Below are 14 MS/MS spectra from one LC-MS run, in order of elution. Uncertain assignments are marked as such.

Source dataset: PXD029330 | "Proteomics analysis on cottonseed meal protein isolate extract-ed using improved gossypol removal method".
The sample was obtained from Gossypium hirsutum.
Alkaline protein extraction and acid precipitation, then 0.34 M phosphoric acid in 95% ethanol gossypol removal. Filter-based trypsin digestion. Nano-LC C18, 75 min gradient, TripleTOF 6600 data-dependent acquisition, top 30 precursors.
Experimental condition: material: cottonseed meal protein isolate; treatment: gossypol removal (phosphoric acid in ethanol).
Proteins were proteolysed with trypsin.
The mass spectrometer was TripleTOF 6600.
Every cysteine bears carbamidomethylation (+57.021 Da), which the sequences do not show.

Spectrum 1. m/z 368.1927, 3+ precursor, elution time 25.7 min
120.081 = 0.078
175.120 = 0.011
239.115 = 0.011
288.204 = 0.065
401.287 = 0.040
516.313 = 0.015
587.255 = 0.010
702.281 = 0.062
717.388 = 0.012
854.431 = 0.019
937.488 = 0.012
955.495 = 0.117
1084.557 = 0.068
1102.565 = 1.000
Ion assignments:
120.081	imm. F
175.120	y1
288.204	y2
401.287	y3
516.313	y4
587.255	b5
702.281	b6
717.388	y6
937.488	y8-H2O
955.495	y8
1102.565	parent
Proposed sequence: FTHNSDILR
Posterior probability: 99%
Alternative assignments: n/a
Formula: C48H75N15O15

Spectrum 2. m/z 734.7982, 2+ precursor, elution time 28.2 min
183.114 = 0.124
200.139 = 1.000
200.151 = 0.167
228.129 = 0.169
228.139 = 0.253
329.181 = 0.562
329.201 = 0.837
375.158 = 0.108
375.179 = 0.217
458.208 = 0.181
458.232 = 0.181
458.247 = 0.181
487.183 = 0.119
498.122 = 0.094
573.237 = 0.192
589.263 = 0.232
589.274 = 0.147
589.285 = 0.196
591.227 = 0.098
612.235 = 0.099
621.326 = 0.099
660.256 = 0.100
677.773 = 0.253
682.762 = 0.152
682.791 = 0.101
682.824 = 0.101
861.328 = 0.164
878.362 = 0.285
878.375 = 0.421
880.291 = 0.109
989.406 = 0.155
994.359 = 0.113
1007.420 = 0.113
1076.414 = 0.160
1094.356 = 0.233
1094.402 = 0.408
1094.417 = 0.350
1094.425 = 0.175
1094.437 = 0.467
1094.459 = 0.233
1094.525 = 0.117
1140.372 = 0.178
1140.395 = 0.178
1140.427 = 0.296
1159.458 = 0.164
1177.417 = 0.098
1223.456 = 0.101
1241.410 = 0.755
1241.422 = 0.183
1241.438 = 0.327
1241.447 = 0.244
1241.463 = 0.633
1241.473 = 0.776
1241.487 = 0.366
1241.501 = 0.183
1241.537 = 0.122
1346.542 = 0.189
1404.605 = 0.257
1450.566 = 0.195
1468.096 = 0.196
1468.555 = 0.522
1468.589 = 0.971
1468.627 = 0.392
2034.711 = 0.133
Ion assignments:
200.139	a2
458.232	y4
487.183	EMEP internal
573.237	b5-H2O
589.274	y5
612.235	y10-H2O^2
677.773	y11^2
861.328	y7-NH3
878.362	y7
1076.414	y9-H2O
1094.425	y9
1140.395	b9
1223.456	y10-H2O
1241.463	y10
1468.589	parent
Proposed sequence: NIM(+15.99)SECEMEPGR
Posterior probability: 99%
Alternative assignments: n/a
Formula: C56H93N17O23S3

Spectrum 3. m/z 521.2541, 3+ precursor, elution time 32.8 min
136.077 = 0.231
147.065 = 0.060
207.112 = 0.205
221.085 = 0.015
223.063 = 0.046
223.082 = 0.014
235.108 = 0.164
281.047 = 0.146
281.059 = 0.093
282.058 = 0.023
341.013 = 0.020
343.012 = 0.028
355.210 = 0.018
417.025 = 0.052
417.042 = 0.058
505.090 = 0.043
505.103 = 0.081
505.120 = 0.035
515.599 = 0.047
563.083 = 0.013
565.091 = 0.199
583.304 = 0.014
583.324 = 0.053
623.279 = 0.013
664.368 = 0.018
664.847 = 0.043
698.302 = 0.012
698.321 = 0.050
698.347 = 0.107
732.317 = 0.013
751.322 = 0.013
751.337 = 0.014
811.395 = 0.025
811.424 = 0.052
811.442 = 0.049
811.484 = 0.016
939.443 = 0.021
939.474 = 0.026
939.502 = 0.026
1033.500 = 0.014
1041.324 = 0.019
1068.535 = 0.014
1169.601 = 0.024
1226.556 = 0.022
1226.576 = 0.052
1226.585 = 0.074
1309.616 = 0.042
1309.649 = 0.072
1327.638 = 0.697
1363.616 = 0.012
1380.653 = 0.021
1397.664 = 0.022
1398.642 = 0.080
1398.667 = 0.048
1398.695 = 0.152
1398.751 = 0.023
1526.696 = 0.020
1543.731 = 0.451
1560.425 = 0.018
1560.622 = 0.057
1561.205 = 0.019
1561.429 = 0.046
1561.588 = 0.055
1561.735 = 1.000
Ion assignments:
136.077	imm. Y
207.112	a2
235.108	b2
355.210	y3
583.324	y5
623.279	b6
698.347	y6
751.322	b7
811.424	y7
939.502	y8
1068.535	y9
1169.601	y10
1226.585	y11
1309.649	y12-H2O
1327.638	y12
1380.653	y13-H2O
1398.642	b13-NH3
1398.695	y13
Proposed sequence: YATGTEQLDLDHAK
Posterior probability: 99%
Alternative assignments: n/a
Formula: C67H104N18O25

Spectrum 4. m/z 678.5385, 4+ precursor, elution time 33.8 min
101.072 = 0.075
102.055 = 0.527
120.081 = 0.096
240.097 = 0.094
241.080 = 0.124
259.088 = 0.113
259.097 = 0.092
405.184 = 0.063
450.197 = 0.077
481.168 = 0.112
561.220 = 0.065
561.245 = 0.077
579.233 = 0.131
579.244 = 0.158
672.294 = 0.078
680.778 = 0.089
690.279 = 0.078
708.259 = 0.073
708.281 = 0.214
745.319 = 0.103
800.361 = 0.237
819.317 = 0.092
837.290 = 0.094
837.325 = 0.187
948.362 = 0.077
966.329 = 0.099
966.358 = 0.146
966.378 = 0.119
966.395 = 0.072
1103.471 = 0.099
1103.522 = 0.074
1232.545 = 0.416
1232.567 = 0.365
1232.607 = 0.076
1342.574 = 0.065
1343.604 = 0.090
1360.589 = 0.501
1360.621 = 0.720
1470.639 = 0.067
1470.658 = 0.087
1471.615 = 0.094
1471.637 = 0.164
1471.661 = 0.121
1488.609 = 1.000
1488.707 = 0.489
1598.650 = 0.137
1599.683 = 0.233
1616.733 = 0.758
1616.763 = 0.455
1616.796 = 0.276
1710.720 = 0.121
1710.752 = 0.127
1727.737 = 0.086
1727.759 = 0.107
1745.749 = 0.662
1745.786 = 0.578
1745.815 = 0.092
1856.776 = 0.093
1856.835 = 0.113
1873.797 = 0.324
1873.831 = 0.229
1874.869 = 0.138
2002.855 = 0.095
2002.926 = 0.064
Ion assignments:
101.072	a1
102.055	imm. E
120.081	imm. F
450.197	b4
561.220	b5-H2O
579.244	b5
672.294	y10-NH3^2
690.279	b6-H2O
708.281	b6
800.361	y12-NH3^2
819.317	b7-H2O
837.325	b7
948.362	b8-H2O
966.378	b8
1103.522	y8
1232.545	y9
1342.574	y10-H2O
1343.604	y10-NH3
1360.621	y10
1470.658	y11-H2O
1471.637	y11-NH3
1471.661	y11-H2O iso1
1599.683	y12-NH3
1616.733	y12
1727.759	y13-H2O
1745.786	y13
1856.776	y14-H2O
Proposed sequence: QSSFEEEEEQQQEQEQEEERR
Posterior probability: 90%
Alternative assignments: n/a
Formula: C107H163N33O50

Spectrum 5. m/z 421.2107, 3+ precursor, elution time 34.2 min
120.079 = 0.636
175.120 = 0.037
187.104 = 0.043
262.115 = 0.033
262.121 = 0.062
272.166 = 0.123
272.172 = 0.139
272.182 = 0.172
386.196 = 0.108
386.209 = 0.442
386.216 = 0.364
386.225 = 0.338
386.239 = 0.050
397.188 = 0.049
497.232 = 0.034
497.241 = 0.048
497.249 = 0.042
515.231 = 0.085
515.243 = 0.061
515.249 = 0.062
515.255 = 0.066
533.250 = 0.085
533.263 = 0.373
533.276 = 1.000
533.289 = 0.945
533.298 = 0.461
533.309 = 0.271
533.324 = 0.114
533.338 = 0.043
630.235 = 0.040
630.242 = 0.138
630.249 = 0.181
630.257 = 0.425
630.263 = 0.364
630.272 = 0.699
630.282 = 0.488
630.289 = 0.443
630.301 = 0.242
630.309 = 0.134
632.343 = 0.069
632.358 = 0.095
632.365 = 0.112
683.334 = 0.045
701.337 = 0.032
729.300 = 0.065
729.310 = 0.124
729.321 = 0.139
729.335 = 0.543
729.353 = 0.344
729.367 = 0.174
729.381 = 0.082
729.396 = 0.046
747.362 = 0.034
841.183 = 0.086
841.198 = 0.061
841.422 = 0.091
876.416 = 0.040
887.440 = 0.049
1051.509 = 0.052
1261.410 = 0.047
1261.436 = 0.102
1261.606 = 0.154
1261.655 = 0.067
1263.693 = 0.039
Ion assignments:
120.079	imm. F
175.120	y1
272.172	y2
386.216	y3
497.232	b6-H2O
515.249	b6
533.289	y4
630.272	b7
632.358	y5
729.335	b8
729.367	y6-H2O
876.416	b9
887.440	y8-H2O
Proposed sequence: TPASSADVFNPR
Posterior probability: 99%
Alternative assignments: n/a
Formula: C54H84N16O19

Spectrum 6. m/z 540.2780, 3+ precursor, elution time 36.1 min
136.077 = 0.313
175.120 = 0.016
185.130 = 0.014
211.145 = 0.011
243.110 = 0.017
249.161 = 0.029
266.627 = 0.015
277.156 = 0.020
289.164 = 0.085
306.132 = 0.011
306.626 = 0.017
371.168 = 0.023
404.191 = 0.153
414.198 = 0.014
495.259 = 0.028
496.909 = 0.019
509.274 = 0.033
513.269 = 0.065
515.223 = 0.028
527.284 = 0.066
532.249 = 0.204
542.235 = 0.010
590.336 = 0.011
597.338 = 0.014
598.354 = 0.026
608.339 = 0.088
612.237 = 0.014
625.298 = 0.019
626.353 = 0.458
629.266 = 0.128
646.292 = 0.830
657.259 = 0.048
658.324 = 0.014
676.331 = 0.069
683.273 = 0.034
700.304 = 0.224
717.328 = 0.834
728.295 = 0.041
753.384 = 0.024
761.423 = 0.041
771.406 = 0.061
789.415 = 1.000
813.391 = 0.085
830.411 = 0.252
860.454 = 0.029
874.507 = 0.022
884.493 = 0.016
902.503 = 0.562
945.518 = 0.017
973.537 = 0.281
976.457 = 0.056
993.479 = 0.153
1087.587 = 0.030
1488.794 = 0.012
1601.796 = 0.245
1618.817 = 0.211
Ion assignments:
136.077	imm. Y
175.120	y1
185.130	LA internal
211.145	b2
243.110	NQ internal
249.161	YL-CO internal
266.627	y4^2
277.156	YL internal
289.164	y2
404.191	y3
414.198	PAGST internal
509.274	b6-H2O
513.269	PAGSTV internal
515.223	y4-NH3
527.284	b6
532.249	y4
598.354	a7
608.339	b7-H2O
626.353	b7
629.266	y5-NH3
646.292	y5
700.304	y6-NH3
717.328	y6
761.423	a8
771.406	b8-H2O
789.415	b8
813.391	y7-NH3
830.411	y7
874.507	a9
884.493	b9-H2O
902.503	b9
973.537	b10
976.457	y8-NH3
993.479	y8
1087.587	b11
1618.817	parent
Proposed sequence: IPAGSTVYLANQDNR
Posterior probability: 99%
Alternative assignments: n/a
Formula: C69H111N21O24

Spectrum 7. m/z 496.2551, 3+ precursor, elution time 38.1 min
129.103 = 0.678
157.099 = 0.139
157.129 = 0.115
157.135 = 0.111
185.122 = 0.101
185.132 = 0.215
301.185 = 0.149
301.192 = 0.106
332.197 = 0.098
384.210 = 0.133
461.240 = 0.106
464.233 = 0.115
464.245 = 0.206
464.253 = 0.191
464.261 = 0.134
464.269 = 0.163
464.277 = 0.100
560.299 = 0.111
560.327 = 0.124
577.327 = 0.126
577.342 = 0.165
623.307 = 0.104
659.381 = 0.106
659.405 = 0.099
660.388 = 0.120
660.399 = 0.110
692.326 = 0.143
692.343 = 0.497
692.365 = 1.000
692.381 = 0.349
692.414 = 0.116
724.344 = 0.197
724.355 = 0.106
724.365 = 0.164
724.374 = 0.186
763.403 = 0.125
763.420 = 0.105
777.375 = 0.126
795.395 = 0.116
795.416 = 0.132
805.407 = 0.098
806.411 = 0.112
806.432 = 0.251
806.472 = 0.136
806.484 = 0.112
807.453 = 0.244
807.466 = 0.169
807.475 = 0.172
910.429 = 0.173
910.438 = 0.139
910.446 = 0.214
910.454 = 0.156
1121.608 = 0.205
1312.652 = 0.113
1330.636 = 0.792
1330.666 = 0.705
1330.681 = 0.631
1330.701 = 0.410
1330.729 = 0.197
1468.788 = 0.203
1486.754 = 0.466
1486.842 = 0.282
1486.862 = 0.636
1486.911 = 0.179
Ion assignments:
129.103	a2
157.099	b2
301.185	y3
464.253	y4
560.299	y5-NH3
577.327	y5
623.307	b6
692.365	y6
724.365	b7
763.403	y7
777.375	b8-H2O
795.395	b8
910.429	b9
1312.652	y12-H2O
1330.666	y12
1486.754	parent
Proposed sequence: GVTHIDTADLYGPK
Posterior probability: 99%
Alternative assignments: n/a
Formula: C66H103N17O22

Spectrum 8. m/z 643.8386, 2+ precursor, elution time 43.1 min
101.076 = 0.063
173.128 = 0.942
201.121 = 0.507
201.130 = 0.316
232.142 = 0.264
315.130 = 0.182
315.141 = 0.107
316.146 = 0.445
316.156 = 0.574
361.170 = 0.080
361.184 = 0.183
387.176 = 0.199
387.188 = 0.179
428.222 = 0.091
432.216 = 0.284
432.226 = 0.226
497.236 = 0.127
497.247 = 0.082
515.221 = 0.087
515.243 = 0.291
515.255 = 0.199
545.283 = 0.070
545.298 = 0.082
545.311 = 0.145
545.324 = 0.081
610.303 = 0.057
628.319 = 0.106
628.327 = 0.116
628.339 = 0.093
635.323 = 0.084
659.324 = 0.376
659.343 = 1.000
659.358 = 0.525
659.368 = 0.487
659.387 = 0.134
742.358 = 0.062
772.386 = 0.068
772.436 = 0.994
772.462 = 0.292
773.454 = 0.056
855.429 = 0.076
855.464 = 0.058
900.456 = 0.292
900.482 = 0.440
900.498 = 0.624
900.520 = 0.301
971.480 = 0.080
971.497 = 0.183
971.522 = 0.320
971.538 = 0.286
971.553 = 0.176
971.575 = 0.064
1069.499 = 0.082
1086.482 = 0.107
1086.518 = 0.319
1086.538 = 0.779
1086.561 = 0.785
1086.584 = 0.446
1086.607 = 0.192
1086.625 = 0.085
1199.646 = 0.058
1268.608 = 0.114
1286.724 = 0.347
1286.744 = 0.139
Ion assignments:
173.128	a2
201.121	b2
232.142	y2
315.130	DAQ internal
316.146	b3
361.184	y3
387.188	b4
432.216	y4
497.236	b5-H2O
515.243	b5
545.298	y5
628.327	b6
635.323	parent-NH3^2
659.343	y6
772.436	y7
855.464	b8
900.482	y8
971.522	y9
1086.561	y10
1199.646	y11
Proposed sequence: SLDAQINLAEGR
Posterior probability: 99%
Alternative assignments: n/a
Formula: C53H91N17O20

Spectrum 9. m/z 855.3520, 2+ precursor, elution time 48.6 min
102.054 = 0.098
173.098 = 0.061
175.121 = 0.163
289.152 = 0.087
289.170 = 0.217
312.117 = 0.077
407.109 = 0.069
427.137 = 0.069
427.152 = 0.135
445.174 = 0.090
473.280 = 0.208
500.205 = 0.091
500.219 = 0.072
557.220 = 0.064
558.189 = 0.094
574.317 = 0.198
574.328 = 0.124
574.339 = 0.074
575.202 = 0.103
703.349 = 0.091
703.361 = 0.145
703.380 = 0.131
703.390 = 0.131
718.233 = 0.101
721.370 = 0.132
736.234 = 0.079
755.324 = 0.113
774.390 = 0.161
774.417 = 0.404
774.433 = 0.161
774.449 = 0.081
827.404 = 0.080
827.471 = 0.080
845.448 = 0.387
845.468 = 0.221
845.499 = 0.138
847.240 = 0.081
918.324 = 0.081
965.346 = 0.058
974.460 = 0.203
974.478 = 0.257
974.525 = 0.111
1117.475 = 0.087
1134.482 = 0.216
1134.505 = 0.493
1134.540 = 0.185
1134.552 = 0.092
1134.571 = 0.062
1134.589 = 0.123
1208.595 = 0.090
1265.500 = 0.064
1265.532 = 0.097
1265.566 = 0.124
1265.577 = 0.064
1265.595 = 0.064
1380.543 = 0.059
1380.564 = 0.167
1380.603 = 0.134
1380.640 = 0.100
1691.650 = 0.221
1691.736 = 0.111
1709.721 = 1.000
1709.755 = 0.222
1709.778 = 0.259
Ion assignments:
102.054	a1
175.121	y1
312.117	b3-H2O
407.109	DMC internal
427.152	b4-H2O
473.280	y4
558.189	b5-H2O
574.328	y5
703.380	y6
718.233	b6-H2O
736.234	b6
755.324	y13^2
774.417	y7
845.448	y8
974.478	y9
1117.475	y10-NH3
1134.505	y10
1265.566	y11
1380.603	y12
1709.721	parent
Proposed sequence: EAEDMCEAAETALNR
Posterior probability: 90%
Alternative assignments: n/a
Formula: C66H108N20O29S2

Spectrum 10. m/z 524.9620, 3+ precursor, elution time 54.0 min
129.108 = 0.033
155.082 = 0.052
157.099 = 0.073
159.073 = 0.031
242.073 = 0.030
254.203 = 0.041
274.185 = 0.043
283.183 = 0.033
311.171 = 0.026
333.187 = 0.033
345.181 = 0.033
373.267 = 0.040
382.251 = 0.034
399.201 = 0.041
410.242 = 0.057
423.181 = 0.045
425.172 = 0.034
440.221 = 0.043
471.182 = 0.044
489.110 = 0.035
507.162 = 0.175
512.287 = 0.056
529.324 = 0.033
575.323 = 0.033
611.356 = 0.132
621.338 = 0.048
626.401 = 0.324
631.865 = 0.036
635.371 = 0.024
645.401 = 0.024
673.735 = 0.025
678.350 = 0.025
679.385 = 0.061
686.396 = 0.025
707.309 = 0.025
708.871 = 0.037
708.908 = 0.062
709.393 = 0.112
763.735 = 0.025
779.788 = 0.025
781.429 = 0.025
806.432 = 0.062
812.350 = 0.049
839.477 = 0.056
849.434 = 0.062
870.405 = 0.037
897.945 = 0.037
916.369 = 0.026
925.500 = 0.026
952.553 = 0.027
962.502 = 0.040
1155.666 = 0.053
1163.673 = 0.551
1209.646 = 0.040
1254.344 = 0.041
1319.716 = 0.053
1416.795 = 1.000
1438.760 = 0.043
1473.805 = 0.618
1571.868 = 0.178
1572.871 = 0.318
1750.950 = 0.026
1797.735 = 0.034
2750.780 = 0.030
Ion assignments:
155.082	GP internal
157.099	b2
311.171	b4
399.201	y3
410.242	b5
512.287	y4
611.356	y5
621.338	b7
631.865	y11^2
708.908	y13^2
839.477	y7
952.553	y8
1319.716	y12
1416.795	y13
1473.805	y14
Proposed sequence: VGPGVPNIDLVLHDK
Posterior probability: 99%
Alternative assignments: n/a
Formula: C71H117N19O21

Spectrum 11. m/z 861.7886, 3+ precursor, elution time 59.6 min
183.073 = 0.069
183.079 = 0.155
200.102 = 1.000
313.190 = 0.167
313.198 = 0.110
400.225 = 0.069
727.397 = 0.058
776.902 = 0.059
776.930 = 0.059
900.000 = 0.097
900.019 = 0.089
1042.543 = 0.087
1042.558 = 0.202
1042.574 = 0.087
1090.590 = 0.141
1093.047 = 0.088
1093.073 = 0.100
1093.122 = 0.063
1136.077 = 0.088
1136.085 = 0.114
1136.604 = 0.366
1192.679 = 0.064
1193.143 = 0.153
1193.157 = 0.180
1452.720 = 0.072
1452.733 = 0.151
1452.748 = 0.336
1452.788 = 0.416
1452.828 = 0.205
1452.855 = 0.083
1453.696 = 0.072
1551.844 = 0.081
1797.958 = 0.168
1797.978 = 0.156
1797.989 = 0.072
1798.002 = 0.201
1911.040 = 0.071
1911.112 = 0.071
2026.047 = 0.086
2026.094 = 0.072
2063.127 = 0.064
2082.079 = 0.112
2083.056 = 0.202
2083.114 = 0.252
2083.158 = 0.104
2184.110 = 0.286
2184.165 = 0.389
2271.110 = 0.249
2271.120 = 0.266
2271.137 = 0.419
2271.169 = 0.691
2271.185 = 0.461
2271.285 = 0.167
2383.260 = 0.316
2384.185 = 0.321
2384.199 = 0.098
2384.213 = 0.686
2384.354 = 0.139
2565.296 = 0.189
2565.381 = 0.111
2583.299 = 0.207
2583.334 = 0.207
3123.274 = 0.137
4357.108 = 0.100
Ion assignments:
183.079	b2-NH3
200.102	b2
313.190	b3
400.225	b4
1090.590	y10
1136.085	y22^2
1452.748	y14
1551.844	y15
1797.958	y17
1911.040	y18
2026.094	y19
2083.114	y20
2184.165	y21
2271.169	y22
Proposed sequence: AQLSTGDIFVVPAGHPVTFVASQNK
Posterior probability: 90%
Alternative assignments: n/a
Formula: C117H183N31O35

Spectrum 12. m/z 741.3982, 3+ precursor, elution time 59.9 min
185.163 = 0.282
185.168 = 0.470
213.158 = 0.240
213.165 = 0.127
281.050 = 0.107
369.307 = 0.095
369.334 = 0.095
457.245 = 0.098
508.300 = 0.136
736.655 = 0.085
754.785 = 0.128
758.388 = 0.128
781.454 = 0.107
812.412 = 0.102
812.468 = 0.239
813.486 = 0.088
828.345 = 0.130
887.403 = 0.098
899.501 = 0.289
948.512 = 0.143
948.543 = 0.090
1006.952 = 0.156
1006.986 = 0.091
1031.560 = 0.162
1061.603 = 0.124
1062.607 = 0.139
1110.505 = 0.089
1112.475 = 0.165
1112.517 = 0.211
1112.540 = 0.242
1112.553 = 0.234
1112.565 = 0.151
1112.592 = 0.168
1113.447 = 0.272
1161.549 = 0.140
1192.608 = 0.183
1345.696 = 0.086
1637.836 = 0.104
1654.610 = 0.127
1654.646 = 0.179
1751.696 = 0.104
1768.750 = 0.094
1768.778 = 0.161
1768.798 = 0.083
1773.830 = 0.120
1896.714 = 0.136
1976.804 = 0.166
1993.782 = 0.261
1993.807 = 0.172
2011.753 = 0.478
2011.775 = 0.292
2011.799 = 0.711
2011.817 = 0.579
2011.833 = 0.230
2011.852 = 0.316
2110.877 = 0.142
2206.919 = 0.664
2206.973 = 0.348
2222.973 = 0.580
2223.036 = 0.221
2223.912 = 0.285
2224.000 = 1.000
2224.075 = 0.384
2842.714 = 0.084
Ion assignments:
812.468	y8
899.501	y9
948.512	b10
1061.603	b11
1062.607	b11 iso1
1345.696	y13
Proposed sequence: GDRLPLGAPALMMSPQGVNLGK
Posterior probability: 60%
Alternative assignments: n/a

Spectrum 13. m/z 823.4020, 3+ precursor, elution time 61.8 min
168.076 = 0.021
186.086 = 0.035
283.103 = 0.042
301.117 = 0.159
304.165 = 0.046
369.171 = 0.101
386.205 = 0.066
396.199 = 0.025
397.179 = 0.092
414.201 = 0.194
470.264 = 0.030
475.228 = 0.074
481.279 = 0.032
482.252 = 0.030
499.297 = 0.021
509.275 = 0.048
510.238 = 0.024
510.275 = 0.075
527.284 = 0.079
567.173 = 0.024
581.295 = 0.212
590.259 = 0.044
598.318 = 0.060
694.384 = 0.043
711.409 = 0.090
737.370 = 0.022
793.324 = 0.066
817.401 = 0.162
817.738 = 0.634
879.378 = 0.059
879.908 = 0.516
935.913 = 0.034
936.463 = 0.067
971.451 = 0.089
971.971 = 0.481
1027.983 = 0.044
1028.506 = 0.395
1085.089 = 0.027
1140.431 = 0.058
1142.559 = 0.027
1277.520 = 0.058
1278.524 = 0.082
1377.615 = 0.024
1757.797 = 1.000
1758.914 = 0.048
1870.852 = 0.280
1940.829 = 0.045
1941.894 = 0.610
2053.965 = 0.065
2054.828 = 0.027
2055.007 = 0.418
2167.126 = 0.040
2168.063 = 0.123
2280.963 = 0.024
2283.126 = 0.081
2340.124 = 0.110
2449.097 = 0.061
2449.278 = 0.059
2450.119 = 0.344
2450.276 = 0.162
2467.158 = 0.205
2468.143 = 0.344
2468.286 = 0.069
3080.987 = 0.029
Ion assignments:
168.076	b2-H2O
186.086	b2
283.103	b3-H2O
301.117	b3
304.165	y2
386.205	a4
397.179	b4-NH3
414.201	b4
475.228	y4
481.279	PQGVV internal
509.275	b5-H2O
527.284	b5
581.295	b6-NH3
590.259	y5
598.318	b6
694.384	b7-NH3
711.409	b7
817.401	parent-H2O^3
817.738	parent-NH3^3
971.451	y17^2
1277.520	y10
1278.524	y10 iso1
1757.797	y15
1870.852	y16
1941.894	y17
2055.007	y18
2168.063	y19
2283.126	y20
2340.124	y21
Proposed sequence: QGDIIALPQGVVHWSYNDGNER
Posterior probability: 99%
Alternative assignments: n/a
Formula: C108H162N32O35

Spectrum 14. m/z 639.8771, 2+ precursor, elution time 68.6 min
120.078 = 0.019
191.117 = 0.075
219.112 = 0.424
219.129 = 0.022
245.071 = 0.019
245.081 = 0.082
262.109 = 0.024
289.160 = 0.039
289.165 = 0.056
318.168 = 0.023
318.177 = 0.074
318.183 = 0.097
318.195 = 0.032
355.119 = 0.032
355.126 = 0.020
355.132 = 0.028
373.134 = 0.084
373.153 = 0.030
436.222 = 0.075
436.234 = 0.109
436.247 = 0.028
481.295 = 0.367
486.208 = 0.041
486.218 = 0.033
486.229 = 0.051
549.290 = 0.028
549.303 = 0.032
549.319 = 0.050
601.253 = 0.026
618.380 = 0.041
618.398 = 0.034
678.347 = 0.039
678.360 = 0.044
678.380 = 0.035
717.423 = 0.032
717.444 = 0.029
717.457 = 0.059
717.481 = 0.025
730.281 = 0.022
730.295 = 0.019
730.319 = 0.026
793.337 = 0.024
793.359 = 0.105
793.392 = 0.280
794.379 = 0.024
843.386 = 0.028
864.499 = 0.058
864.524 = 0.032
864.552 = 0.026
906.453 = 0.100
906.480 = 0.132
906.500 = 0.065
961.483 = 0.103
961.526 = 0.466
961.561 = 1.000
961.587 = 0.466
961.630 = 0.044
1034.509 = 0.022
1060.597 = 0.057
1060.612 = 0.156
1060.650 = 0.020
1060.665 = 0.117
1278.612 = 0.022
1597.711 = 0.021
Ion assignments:
120.078	imm. F
191.117	a2
219.112	b2
318.183	b3
481.295	y9^2
618.380	y6
717.457	y7
864.524	y8
961.561	y9
1060.650	y10
Proposed sequence: AFVPFVASVLTK
Posterior probability: 90%
Alternative assignments: n/a
Formula: C63H99N13O15